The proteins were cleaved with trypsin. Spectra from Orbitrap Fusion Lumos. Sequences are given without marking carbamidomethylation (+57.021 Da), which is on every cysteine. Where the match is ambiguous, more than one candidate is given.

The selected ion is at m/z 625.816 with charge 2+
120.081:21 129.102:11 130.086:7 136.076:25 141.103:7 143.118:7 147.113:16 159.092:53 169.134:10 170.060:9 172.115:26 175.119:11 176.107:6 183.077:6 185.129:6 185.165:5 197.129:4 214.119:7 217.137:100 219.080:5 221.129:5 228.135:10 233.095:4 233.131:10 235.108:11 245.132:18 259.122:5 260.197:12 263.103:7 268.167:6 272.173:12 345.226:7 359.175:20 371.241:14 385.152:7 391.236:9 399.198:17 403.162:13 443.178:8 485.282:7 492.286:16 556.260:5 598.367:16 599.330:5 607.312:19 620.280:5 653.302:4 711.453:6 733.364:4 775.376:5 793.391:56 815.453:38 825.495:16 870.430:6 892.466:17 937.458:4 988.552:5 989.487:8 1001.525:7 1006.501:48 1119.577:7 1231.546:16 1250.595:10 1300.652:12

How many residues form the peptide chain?
10 residues in total.

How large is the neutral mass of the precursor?
1249.617 Da, obtained as 2 × (m/z − 1.00728).

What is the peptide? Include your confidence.
MINVWDTMLK, almost certain, 99%

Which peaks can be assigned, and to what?
147.113 y1; 260.197 y2; 391.236 y3; 492.286 y4; 607.312 y5; 793.391 y6; 892.466 y7; 1006.501 y8; 1119.577 y9; 245.132 b2; 359.175 b3; 129.102 y1-H2O; 130.086 y1-NH3; 775.376 y6-H2O; 217.137 a2; 214.119 NV internal; 228.135 IN internal; 233.095 TM internal; 385.152 WDT-H2O internal; 403.162 WDT internal; 159.092 imm. W